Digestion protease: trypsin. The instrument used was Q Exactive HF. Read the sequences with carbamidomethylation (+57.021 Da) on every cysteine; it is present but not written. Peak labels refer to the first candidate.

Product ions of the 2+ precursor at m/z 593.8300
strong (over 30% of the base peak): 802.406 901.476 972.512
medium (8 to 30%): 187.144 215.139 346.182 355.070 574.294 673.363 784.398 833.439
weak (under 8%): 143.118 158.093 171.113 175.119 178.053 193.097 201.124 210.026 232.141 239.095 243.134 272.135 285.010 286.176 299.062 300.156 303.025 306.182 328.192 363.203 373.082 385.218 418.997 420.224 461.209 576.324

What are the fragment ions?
{"175.119": "y1", "232.141": "y2", "346.182": "y3", "461.209": "y4", "574.294": "y5", "673.363": "y6", "802.406": "y7", "901.476": "y8", "972.512": "y9", "215.139": "b2", "286.176": "b3", "158.093": "y1-NH3", "784.398": "y7-H2O", "187.144": "a2", "143.118": "internal AV-CO", "171.113": "internal AV", "300.156": "internal AVE"}

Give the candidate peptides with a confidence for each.
TIAVEVLDNGR
Confidence: probable, 90%

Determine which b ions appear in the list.
b2 and b3.